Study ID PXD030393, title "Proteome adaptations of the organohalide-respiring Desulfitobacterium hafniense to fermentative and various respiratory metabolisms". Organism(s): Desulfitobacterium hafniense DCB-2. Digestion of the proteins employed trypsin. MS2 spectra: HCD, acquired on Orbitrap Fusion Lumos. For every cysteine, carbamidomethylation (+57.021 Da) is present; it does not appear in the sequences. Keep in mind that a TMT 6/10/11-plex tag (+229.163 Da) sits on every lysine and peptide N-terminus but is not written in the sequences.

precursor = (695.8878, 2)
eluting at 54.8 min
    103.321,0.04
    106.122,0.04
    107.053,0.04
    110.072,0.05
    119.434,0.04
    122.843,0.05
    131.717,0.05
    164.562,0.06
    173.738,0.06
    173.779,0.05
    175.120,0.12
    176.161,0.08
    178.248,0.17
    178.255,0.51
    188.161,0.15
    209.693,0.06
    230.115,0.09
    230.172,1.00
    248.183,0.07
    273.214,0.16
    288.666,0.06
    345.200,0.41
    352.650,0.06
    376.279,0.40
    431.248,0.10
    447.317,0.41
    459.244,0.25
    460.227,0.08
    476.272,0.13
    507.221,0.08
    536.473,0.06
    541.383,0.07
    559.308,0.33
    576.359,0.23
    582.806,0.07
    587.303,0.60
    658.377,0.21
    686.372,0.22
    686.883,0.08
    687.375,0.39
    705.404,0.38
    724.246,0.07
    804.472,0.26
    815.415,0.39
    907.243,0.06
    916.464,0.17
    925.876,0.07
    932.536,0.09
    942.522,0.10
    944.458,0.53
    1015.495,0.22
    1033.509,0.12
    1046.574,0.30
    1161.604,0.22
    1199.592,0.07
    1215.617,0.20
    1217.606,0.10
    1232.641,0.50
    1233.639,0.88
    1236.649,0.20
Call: DNQVEEAK
Conf.: almost certain, 99%
Molecular formula: C53[13C]8H101N13[15N]2O21
Theoretical neutral mass: 1389.7506 Da
Intensity explained: 58%
Source protein: Extracellular solute-binding protein family 5 (Dhaf_2550, B8FV68)
Labelled peaks:
| m/z | ion |
|---|---|
| 230.17 | tag ion |
| 345.20 | b(1) |
| 376.28 | y(1) |
| 431.25 | a(2) |
| 447.32 | y(2) |
| 459.24 | b(2) |
| 559.31 | a(3) |
| 576.36 | y(3) |
| 587.30 | b(3) |
| 658.38 | a(4) |
| 686.37 | b(4) |
| 686.88 | prec-18(2+) |
| 687.38 | prec-17(2+) |
| 705.40 | y(4) |
| 804.47 | y(5) |
| 815.42 | b(5) |
| 916.46 | a(6) |
| 932.54 | y(6) |
| 944.46 | b(6) |
| 1015.50 | b(7) |
| 1046.57 | y(7) |